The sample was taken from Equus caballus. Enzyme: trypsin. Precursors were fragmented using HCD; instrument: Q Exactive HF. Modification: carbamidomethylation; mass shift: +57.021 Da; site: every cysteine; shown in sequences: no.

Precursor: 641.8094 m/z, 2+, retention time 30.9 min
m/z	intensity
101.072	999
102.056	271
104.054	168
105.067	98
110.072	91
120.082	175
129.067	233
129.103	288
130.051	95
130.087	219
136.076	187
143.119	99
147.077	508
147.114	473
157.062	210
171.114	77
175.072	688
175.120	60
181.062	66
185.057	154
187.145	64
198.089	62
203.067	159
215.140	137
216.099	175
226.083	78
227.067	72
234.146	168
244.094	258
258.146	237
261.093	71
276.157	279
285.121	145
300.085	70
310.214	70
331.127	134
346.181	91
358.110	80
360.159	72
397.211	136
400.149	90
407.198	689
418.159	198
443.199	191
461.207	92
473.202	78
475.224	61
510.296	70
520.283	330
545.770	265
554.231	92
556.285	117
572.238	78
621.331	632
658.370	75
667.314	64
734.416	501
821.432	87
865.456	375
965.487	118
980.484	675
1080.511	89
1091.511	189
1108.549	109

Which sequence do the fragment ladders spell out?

The neutral mass of the precursor (m/z 641.8094, 2+) is 1281.604 Da.

Reading the y ions from the C-terminus, with water plus a proton (19.018) as the start:
y1 147.114: +128.096 = K
y2 276.157: +129.043 = E
y3 407.198: +131.041 = M
y4 520.283: +113.085 = L/I
y5 621.331: +101.048 = T
y6 734.416: +113.085 = L/I
y7 865.456: +131.040 = M
y8 980.484: +115.028 = D
y9 1108.549: +128.065 = Q
From the last y ion to the intact peptide (MH+): 174.06 = a mass that would fit S + S

b ladder (N-terminus first), start = proton (1.007):
b2 175.072: +174.065 = a mass that would fit S + S
b4 418.159: +243.087 = a gap consistent with D + Q, or E + N, or G + W

Reading, N- to C-terminus: (174.065 Da)QDMLTLMEK (unresolved stretches are given as masses). Any L could be I.

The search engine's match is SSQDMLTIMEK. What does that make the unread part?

174.065 Da is SS, whose residues add up to 174.064.
Peptide mass: 1281.594 Da (calculated).

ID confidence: 0.99
Peak annotations: 101.07 Q immonium, 407.20 y3, 175.07 b2, 980.48 y8, 621.33 y5, 147.08 a2, 734.42 y6, 147.11 y1, 865.46 y7, 520.28 y4, 129.10 y1-H2O, 276.16 y2, 102.06 E immonium, 545.77 y9-H2O++, 244.09 int(QD), 258.15 y2-H2O, 130.09 y1-NH3, 157.06 b2-H2O, 418.16 b4, 1091.51 y9-NH3, 216.10 int(SQ), 104.05 M immonium, 285.12 b3-H2O, 215.14 int(LT), 331.13 int(SQD), 1108.55 y9, 461.21 int(DMLT), 346.18 int(MLT), 400.15 b4-H2O, 360.16 int(DML), 261.09 int(ME), 187.15 int(LT-CO), 198.09 int(SQ-H2O), 475.22 int(TIME)